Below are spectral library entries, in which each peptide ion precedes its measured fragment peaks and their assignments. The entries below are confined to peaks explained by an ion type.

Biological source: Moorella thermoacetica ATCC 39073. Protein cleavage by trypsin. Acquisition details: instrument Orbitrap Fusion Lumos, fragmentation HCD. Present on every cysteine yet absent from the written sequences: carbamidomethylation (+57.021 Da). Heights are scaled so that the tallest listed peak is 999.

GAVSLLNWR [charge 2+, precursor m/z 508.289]
1) m/z 129.066, rel 37, id b2
2) m/z 173.129, rel 47, id int. SL-CO
3) m/z 175.119, rel 109, id y1
4) m/z 183.113, rel 66, id int. SL-H2O
5) m/z 187.108, rel 49, id int. VS
6) m/z 201.124, rel 50, id int. SL
7) m/z 228.134, rel 71, id b3
8) m/z 297.156, rel 57, id b4-H2O
9) m/z 315.165, rel 45, id b4
10) m/z 344.169, rel 33, id y2-NH3
11) m/z 361.198, rel 51, id y2
12) m/z 410.240, rel 25, id b5-H2O
13) m/z 458.215, rel 27, id y3-NH3
14) m/z 475.242, rel 206, id y3
15) m/z 588.326, rel 511, id y4
16) m/z 701.411, rel 314, id y5
17) m/z 770.439, rel 34, id y6-H2O
18) m/z 788.442, rel 999, id y6
19) m/z 887.510, rel 118, id y7
Match confidence: 0.99

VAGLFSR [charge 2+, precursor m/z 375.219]
1) m/z 120.081, rel 119, id immonium F
2) m/z 143.118, rel 386, id a2
3) m/z 158.093, rel 54, id y1-NH3
4) m/z 171.113, rel 191, id b2
5) m/z 175.119, rel 194, id y1
6) m/z 207.113, rel 19, id int. FS-CO
7) m/z 228.135, rel 83, id b3
8) m/z 233.165, rel 21, id int. LF-CO
9) m/z 235.108, rel 37, id int. FS
10) m/z 242.150, rel 52, id int. AGL
11) m/z 245.125, rel 93, id y2-NH3
12) m/z 261.160, rel 17, id int. LF
13) m/z 262.151, rel 53, id y2
14) m/z 318.182, rel 25, id int. GLF
15) m/z 391.209, rel 17, id y3-H2O
16) m/z 392.194, rel 129, id y3-NH3
17) m/z 409.220, rel 212, id y3
18) m/z 522.304, rel 76, id y4
19) m/z 561.315, rel 39, id y5-H2O
20) m/z 562.300, rel 45, id y5-NH3
21) m/z 579.326, rel 999, id y5
22) m/z 632.354, rel 29, id y6-H2O
23) m/z 633.336, rel 29, id y6-NH3
24) m/z 650.363, rel 890, id y6
Match confidence: 0.99